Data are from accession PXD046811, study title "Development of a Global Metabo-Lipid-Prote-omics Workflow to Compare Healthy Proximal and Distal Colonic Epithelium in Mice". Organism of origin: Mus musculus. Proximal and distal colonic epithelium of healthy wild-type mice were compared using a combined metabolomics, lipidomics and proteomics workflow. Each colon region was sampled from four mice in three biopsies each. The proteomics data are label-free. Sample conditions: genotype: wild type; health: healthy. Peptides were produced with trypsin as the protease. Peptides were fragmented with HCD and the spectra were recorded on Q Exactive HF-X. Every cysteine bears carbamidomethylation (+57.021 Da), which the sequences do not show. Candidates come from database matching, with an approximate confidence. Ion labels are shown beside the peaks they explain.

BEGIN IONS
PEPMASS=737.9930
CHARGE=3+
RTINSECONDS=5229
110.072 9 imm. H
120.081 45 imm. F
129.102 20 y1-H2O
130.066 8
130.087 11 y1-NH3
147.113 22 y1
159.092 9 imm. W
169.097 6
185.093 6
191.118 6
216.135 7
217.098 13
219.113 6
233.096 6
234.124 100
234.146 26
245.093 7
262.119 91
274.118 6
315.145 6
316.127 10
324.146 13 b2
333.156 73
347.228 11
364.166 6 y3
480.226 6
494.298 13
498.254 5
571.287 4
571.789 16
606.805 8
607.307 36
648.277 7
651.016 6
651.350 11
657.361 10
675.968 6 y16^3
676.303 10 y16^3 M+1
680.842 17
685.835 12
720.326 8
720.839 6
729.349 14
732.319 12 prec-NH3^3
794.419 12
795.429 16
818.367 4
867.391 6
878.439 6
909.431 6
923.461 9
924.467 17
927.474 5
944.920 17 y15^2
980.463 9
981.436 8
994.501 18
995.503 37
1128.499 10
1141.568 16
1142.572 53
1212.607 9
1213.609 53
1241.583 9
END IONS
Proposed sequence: WHSGERPFICNWMFCGK (prob. 0.60); else anything else (prob. 0.40)
Observed mass: 2210.957 Da
Probably mixed in: NFAFAEHYFLSK, charge 2, m/z 737.36; its peaks: y2 at 234.146, b2 at 262.119, b3 at 333.156, y3 at 347.228, b4 at 480.226, y4 at 494.298, y5 at 657.361, y6 at 794.419, y7 at 923.461, y8 at 994.501, y9 at 1141.568, y10 at 1212.607